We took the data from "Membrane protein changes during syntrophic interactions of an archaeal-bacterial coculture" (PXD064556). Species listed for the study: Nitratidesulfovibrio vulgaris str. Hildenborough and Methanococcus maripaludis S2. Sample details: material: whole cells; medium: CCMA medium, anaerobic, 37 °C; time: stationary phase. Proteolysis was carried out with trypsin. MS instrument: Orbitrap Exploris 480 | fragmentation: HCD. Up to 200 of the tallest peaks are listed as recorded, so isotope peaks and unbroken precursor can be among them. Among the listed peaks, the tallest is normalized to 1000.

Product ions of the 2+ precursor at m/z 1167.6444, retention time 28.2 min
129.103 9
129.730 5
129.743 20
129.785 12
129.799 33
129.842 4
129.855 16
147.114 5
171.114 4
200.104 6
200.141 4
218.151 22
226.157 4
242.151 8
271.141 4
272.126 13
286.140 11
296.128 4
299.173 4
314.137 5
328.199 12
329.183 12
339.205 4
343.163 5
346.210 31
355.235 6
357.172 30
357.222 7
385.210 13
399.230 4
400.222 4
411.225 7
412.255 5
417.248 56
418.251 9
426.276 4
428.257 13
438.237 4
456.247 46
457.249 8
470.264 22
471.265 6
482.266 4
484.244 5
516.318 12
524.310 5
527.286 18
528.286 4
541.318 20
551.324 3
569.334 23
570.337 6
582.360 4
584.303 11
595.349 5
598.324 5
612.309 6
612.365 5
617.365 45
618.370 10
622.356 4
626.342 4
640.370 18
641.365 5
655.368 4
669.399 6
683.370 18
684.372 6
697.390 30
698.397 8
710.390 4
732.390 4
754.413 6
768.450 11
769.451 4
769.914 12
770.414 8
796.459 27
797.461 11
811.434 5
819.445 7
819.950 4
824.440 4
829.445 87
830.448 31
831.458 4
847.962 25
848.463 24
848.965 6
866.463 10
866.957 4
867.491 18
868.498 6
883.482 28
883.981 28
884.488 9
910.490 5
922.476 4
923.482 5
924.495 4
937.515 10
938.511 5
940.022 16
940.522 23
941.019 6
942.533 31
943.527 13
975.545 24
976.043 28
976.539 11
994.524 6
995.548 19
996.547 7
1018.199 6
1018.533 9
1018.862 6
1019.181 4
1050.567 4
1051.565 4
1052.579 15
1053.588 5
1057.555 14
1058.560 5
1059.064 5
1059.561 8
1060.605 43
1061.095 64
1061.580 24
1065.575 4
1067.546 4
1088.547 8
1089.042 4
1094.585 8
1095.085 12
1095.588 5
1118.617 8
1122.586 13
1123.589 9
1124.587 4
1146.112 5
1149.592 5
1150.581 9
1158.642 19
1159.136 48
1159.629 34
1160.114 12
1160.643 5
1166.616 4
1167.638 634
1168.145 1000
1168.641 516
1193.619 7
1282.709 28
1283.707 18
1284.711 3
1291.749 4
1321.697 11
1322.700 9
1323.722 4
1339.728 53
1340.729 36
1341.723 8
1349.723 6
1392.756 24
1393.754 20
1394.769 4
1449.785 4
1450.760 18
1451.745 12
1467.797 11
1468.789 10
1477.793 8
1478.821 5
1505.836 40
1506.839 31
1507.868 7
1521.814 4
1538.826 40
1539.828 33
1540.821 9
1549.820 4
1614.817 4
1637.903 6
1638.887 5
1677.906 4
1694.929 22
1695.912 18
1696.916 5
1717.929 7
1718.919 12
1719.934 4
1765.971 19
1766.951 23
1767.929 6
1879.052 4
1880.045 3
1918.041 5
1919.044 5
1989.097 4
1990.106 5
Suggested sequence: VDGIAIAGVAQGPKDIPDTVAQAK [0.99]
Modified residues: none; Formula: C102H172N28O34; Mass error: +6.5 ppm; Intensity explained: 83%; Backbone bonds with an ion: 21 of 23; Source protein: H(2)/formate:CoB-CoM heterodisulfide,ferredoxin reductase subunit A (hdrA, Q6LWL2); Location: 532-555; Species: Methanococcus maripaludis; Residues the ladder does not order: V1-D2, P13-K14
Identified fragments: [(1168.145, "precursor++ iso1"), (1167.638, "precursor++"), (1168.641, "precursor++ iso2"), (829.445, "y(8)"), (417.248, "y(4)"), (1339.728, "y(13)"), (1159.136, "precursor-NH3++"), (456.247, "b(5)"), (617.365, "y(6)"), (1060.605, "y(22)++"), (1505.836, "b(16)"), (1538.826, "y(15)"), (1340.729, "y(13) iso1"), (1159.629, "precursor-NH3++ iso1"), (1539.828, "y(15) iso1"), (830.448, "y(8) iso1"), (942.533, "y(9)"), (346.210, "y(3)"), (1506.839, "b(16) iso1"), (697.390, "b(8)"), (883.981, "y(18)++ iso1"), (883.482, "y(18)++"), (976.043, "y(20)++ iso1"), (1282.709, "y(12)"), (796.459, "b(9)"), (847.962, "y(17)++"), (1392.756, "b(15)"), (975.545, "y(20)++"), (848.463, "y(17)++ iso1"), (569.334, "b(6)"), (940.522, "y(19)++ iso1"), (218.151, "y(2)"), (1694.929, "y(17)"), (1393.754, "b(15) iso1"), (1765.971, "y(18)"), (1158.642, "precursor-H2O++"), (995.548, "b(11)"), (867.491, "b(10)"), (1450.760, "y(14)-NH3"), (640.370, "b(7)"), (1283.707, "y(12) iso1"), (940.022, "y(19)++"), (1052.579, "b(12)"), (1057.555, "y(10)"), (272.126, "b(3)"), (385.210, "b(4)"), (516.318, "y(5)"), (1718.919, "b(18) iso1"), (1095.085, "b(23)++ iso1"), (329.183, "y(3)-NH3"), (328.199, "y(3)-H2O"), (769.914, "y(15)++"), (976.539, "y(20)++ iso2"), (797.461, "b(9) iso1"), (1467.797, "y(14)"), (286.140, "internal-DGI"), (1468.789, "y(14) iso1"), (618.370, "y(6) iso1"), (418.251, "y(4) iso1"), (1540.821, "y(15) iso2"), (129.103, "y(1)-H2O"), (884.488, "y(18)++ iso2"), (1341.723, "y(13) iso2"), (1094.585, "b(23)++"), (457.249, "b(5) iso1"), (242.151, "internal-GIA"), (770.414, "y(15)++ iso1"), (698.397, "b(8) iso1"), (1717.929, "b(18)"), (996.547, "b(11) iso1"), (819.445, "y(16)++"), (868.498, "b(10) iso1"), (669.399, "a(8)"), (570.337, "b(6) iso1"), (941.019, "y(19)++ iso2"), (355.235, "internal-GIAI"), (848.965, "y(17)++ iso2"), (1637.903, "y(16)"), (200.104, "internal-AQ"), (1058.560, "y(10) iso1"), (1095.588, "b(23)++ iso2"), (1053.588, "b(12) iso1"), (1990.106, "b(21) iso1"), (484.244, "internal-PDTVA"), (1918.041, "b(20)"), (147.114, "y(1)"), (811.434, "y(8)-H2O"), (1919.044, "b(20) iso1"), (314.137, "internal-PDT"), (732.390, "y(7)"), (1989.097, "b(21)"), (831.458, "y(8) iso2"), (1719.934, "b(18) iso2"), (299.173, "internal-VAQ"), (1394.769, "b(15) iso2"), (171.114, "internal-GI"), (400.222, "y(4)-NH3"), (1677.906, "y(17)-NH3"), (200.141, "y(2)-H2O"), (1879.052, "y(19)"), (819.950, "y(16)++ iso1"), (438.237, "b(5)-H2O"), (296.128, "internal-PDT-H2O"), (1521.814, "y(15)-NH3"), (1449.785, "y(14)-H2O"), (226.157, "internal-PK"), (1050.567, "b(22)-NH3++"), (622.356, "b(7)-H2O"), (271.141, "internal-AQA"), (1284.711, "y(12) iso2"), (551.324, "b(6)-H2O"), (1880.045, "y(19) iso1")]